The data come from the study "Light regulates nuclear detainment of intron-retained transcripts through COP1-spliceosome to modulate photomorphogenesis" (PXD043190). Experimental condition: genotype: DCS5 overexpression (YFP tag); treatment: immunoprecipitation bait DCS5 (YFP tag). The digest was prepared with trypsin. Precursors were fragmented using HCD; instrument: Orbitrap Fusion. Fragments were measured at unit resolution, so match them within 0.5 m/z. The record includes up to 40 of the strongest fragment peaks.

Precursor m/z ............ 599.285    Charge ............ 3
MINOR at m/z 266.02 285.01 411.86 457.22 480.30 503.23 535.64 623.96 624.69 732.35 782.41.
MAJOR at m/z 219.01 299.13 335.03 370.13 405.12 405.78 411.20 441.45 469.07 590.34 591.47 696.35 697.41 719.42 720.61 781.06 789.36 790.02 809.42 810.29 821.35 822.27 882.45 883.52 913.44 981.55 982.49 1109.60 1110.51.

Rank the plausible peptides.
1. SMPSFHQVYESGLGTR: 0.99

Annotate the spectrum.
y14++	789.36
y8	882.45
y9	981.55
y6	590.34
y7	719.42
y10	1109.60
y8 isotope	883.52
y10 isotope	1110.51
y9 isotope	982.49
y6 isotope	591.47
y7 isotope	720.61
b2	219.01
y11++	623.96
y5	503.23

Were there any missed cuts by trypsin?
None.

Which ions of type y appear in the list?
y5, y6, y7, y8, y9, y10, y11 and y14.

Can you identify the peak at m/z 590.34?
Peak m/z 590.34 -> y6: the last 6 residues (SGLGTR), charge 1+.

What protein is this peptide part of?
Translation initiation factor eIF2B subunit gamma (At5g19485, Q1G3F7), residues 284 to 299; it is shared, with other genes numbering 2.